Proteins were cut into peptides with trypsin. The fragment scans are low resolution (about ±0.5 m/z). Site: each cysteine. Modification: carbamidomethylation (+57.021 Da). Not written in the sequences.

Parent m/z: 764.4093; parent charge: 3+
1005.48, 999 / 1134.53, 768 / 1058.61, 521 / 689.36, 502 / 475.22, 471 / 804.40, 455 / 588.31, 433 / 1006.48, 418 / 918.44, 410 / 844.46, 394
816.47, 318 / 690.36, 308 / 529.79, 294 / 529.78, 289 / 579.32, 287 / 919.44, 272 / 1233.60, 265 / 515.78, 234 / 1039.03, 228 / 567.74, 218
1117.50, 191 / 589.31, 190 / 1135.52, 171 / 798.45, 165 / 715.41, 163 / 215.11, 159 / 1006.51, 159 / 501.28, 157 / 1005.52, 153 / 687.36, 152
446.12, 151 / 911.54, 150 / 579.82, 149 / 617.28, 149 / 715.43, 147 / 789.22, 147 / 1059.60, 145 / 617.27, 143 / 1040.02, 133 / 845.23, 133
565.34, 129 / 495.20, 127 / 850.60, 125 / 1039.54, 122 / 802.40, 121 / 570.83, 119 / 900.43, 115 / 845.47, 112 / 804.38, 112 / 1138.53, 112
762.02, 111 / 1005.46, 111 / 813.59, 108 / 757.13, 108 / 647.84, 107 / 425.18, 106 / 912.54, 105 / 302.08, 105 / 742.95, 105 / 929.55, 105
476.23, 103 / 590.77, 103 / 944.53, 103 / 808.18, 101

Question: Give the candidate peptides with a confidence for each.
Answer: TLTGKTITLEVESNDTIDNVK (high)

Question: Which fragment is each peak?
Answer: 1005.48 is y9; 1134.53 is y10; 1058.61 is b10; 689.36 is y6; 475.22 is y4; 804.40 is y7; 588.31 is y5; 918.44 is y8; 816.47 is b8; 529.79 is b10 2+; 579.32 is b11 2+; 919.44 is y8 M+1; 1233.60 is y11; 1039.03 is y19 2+; 567.74 is y10 2+; 1117.50 is y10-NH3; 589.31 is y5 M+1; 1135.52 is y10 M+1; 798.45 is b8-H2O; 715.41 is b7; 215.11 is b2; 501.28 is b5; 911.54 is b9-H2O; 617.28 is y11 2+; 789.22 is y14 2+; 1059.60 is b10 M+1; 802.40 is b15 2+; 929.55 is b9; 476.23 is y4 M+1